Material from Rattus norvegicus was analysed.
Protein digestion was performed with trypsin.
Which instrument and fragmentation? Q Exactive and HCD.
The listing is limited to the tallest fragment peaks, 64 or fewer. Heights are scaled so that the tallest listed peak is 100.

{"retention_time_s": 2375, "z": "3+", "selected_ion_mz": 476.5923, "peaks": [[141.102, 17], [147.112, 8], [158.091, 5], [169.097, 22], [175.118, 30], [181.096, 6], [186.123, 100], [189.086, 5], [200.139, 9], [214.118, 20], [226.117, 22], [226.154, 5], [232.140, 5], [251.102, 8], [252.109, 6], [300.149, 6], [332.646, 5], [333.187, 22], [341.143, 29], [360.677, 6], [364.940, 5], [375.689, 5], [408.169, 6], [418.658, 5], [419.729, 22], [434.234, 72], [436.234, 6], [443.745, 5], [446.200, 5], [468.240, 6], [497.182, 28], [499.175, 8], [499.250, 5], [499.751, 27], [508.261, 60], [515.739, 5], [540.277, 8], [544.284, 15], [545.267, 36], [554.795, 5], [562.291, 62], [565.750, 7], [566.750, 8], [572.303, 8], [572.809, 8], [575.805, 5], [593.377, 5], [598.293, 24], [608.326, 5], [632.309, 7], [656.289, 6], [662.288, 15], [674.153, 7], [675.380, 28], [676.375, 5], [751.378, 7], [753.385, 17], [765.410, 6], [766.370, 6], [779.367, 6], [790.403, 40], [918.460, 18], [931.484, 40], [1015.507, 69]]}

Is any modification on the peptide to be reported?
No, nothing to report.

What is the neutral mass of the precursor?
Take the m/z, subtract 1.00728, multiply what remains by 3, and you get 1426.755 Da.

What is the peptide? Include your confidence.
NVAKPQDLQTTGR, probability 0.99

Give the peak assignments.
ion	m/z
y_1-NH3	158.09
y_1	175.12
a_2	186.12
internal-AK	200.14
b_2	214.12
internal-PQ	226.12
internal-KP	226.15
y_2	232.14
y_3	333.19
internal-PQD	341.14
y_4	434.23
y_9-H2O 2+	499.25
y_9-NH3 2+	499.75
y_9 2+	508.26
y_5-H2O	544.28
y_5-NH3	545.27
y_5	562.29
y_10 2+	572.30
y_10 2+ isotope	572.81
y_6	675.38
b_7	753.39
y_7	790.40
y_8	918.46
y_9	1015.51